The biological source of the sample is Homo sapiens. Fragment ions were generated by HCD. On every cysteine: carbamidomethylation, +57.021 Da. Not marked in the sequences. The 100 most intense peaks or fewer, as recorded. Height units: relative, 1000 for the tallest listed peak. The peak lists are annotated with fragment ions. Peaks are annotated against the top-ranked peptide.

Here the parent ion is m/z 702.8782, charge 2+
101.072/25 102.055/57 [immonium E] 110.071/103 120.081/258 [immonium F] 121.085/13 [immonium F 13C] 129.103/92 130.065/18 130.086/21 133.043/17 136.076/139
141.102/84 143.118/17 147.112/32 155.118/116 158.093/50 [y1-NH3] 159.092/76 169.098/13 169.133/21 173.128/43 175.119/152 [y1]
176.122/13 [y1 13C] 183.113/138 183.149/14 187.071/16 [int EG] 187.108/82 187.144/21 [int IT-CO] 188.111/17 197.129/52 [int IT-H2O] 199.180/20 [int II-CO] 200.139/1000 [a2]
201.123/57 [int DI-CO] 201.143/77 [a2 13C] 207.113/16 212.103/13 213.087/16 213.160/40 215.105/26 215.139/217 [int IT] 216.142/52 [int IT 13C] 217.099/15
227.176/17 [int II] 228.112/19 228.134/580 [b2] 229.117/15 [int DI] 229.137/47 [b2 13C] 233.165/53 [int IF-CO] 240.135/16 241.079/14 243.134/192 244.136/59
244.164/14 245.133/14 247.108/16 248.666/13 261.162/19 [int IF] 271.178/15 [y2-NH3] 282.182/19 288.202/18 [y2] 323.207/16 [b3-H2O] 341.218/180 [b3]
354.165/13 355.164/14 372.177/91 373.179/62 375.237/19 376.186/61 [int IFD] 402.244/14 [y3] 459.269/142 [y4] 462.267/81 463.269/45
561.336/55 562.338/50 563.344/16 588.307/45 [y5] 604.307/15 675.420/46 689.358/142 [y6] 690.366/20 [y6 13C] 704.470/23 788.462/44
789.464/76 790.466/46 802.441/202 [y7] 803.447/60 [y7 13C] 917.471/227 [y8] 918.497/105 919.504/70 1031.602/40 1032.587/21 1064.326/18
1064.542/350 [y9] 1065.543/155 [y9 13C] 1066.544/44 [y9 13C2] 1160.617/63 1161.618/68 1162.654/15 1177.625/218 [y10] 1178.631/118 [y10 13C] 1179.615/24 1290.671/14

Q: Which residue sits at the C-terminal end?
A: Arginine, R.

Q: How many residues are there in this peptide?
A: Length: 12 residues.

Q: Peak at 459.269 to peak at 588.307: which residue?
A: The observed gap, 129.038, agrees with the residue mass of glutamate (E), 129.043.

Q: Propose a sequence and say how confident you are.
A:
#1 NIIFDITEGNLR (prob. 99%)

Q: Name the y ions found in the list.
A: y1, y2, y3, y4, y5, y6, y7, y8, y9 and y10.

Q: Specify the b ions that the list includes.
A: b2 and b3.